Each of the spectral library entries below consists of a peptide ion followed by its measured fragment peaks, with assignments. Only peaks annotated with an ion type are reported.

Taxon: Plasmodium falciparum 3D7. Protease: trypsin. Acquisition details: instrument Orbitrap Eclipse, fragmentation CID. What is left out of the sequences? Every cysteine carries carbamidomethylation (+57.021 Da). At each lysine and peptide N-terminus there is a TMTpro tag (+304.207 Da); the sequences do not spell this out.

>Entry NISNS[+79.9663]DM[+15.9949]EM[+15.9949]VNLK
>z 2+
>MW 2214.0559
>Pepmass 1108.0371
419.258/0.05 b1
451.321/0.11 y1
504.347/0.02 a2
532.342/0.06 b2
564.405/0.05 y2
619.374/0.04 b3
678.448/0.11 y3
733.418/0.05 b4
777.517/0.04 y4
802.439/0.07 b5-H3PO4
860.554/0.02 y5-CH4SO
917.466/0.11 b6-H3PO4
924.552/0.04 y5
989.597/0.02 y6-CH4SO
1015.443/0.09 b6
1076.038/1.00 precursor-CH4SO^2
1136.632/0.06 y7-CH4SO
1182.621/0.01 y7-H2O
1193.544/0.02 b8-H3PO4
1200.630/0.10 y7
1251.659/0.02 y8-CH4SO
1291.523/0.03 b8
1315.658/0.05 y8
1340.578/0.02 b9-H3PO4
1384.680/0.02 y9-H3PO4
1438.562/0.02 b9
1439.644/0.03 b10-H3PO4
1473.627/0.02 b10-CH4SO
1498.721/0.02 y10-H3PO4
1537.627/0.05 b10
1553.690/0.02 b11-H3PO4
1585.756/0.03 y11-H3PO4
1651.669/0.02 b11
1666.769/0.04 b12-H3PO4
1683.732/0.04 y11
1700.757/0.02 b12-CH4SO
1764.751/0.06 b12
1796.821/0.01 y12
Estimated confidence: secure, 99%

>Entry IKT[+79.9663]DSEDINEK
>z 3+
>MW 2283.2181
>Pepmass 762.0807
418.299/0.19 b1
451.321/0.58 y1
467.323/0.44 b3-H3PO4^2
524.837/1.00 b4-H3PO4^2
573.826/0.63 b4^2
580.363/0.25 y2
632.875/0.12 b6-H3PO4^2
633.376/0.17 b6-H3PO4^2 M+1
690.388/0.70 b7-H3PO4^2
690.889/0.90 b7-H3PO4^2 M+1
694.408/0.55 y3
739.377/0.45 b7^2
739.879/0.65 b7^2 M+1
795.921/0.12 b8^2
796.422/0.22 b8^2 M+1
803.952/0.12 b9-H3PO4^2
804.452/0.17 b9-H3PO4^2 M+1
807.491/0.71 y4
868.472/0.12 b10-H3PO4^2
922.519/0.22 y5
1120.584/0.12 y7-H2O
1121.580/0.14 y7-H2O M+1
1138.594/0.78 y7
1253.617/0.16 y8
1254.623/0.20 y8 M+1
Estimated confidence: secure, 99%